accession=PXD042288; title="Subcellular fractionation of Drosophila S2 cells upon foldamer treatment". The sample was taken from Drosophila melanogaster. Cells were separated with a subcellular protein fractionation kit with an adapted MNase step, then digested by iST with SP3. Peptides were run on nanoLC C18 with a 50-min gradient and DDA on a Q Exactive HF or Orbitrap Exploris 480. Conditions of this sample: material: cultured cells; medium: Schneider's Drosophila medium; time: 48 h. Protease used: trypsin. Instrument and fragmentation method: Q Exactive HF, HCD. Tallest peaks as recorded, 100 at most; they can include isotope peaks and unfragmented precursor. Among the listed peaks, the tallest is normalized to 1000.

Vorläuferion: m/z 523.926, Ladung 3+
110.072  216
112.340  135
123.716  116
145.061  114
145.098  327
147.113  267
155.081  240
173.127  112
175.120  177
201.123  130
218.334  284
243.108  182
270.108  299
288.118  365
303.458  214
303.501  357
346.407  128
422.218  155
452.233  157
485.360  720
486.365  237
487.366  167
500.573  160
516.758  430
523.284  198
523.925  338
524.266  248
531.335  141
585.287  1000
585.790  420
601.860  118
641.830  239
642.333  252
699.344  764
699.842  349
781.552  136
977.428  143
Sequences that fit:
* ATDLHEEQDRISR 99%
Modifications: none; Molecular formula: C63H104N22O25; Bonds covered: 7 of 12; Neutral mass: 1568.756 Da
Assigned peaks:
- 110.072: imm(H)
- 145.098: a2
- 155.081: b2-H2O
- 173.127: int(IS-CO)
- 175.120: y1
- 201.123: int(IS)
- 270.108: b3-H2O
- 288.118: b3
- 452.233: y7++
- 516.758: y8++
- 523.925: p+++
- 531.335: y4
- 585.287: y9++
- 585.790: y9++ iso1
- 641.830: y10++
- 642.333: y10++ iso1
- 699.344: y11++
- 699.842: y11++ iso1